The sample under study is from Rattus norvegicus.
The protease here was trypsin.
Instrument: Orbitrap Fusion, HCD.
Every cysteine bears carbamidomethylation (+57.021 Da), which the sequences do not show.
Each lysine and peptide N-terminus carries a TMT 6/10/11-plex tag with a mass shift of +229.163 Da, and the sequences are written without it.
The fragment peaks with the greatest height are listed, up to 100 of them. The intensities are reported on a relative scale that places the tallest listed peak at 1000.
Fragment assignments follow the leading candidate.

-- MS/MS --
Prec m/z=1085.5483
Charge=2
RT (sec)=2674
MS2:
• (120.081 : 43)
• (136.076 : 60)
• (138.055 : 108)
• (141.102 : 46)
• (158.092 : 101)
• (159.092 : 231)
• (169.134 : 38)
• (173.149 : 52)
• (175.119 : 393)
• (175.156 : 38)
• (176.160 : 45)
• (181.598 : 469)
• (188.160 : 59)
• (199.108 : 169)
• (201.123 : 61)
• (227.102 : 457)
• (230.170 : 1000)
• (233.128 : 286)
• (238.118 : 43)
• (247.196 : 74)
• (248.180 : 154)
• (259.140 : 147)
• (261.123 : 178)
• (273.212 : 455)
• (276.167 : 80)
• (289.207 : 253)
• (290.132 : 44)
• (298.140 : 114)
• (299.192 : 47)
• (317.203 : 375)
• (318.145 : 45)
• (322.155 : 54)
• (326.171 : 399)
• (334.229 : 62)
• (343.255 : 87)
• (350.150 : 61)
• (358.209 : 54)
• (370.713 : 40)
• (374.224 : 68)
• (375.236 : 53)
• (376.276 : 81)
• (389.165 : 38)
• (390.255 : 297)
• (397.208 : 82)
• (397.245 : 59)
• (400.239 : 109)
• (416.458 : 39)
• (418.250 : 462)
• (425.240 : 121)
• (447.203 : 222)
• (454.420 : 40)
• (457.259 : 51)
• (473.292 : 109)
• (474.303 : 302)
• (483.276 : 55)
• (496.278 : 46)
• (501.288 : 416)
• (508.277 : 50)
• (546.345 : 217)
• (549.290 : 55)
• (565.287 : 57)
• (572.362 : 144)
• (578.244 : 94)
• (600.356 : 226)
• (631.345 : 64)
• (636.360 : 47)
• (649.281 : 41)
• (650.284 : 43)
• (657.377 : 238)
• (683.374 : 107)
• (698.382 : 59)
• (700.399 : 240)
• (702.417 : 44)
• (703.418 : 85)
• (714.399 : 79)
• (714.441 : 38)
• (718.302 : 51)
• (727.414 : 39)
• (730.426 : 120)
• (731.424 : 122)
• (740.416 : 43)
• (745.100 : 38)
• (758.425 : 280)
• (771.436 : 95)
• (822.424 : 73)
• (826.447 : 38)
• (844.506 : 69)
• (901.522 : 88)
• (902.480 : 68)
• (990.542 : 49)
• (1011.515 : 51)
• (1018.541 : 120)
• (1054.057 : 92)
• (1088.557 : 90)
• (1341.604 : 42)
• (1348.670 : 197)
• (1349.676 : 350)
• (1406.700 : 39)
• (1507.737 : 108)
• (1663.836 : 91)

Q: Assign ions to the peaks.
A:
175.119,y1 +R
276.167,y2 +T
375.236,y3 +V
474.303,y4 +V
700.399,y6 +PE
771.436,y7 +A
902.480,y8 +M
1088.557,y9 +W
1348.670,y11 +PY
317.203,b1 +S
418.250,b2 +T
565.287,b3 +M(+15.99)
822.424,b6 +VGT
158.092,y1-NH3
259.140,y2-NH3
358.209,y3-NH3
683.374,y6-NH3
400.239,b2-H2O
501.288,b3-CH4SO
600.356,b4-CH4SO
657.377,b5-CH4SO
758.425,b6-CH4SO
1018.541,b8-CH4SO
1406.700,b11-CH4SO
289.207,a1
390.255,a2
298.140,internal APE
326.171,internal PEV
389.165,internal WMA
397.208,internal APEV
425.240,internal PEVV
447.203,internal PYW
578.244,internal PYWM
649.281,internal PYWMA
136.076,imm(Y)
159.092,imm(W)
230.170,whole tag

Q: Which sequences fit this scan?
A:
#1 STM(+15.99)VGTPYWMAPEVVTR, probability 99%

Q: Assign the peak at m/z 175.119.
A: For m/z 175.119, the assignment is y1: the last residue (R), charge 1+.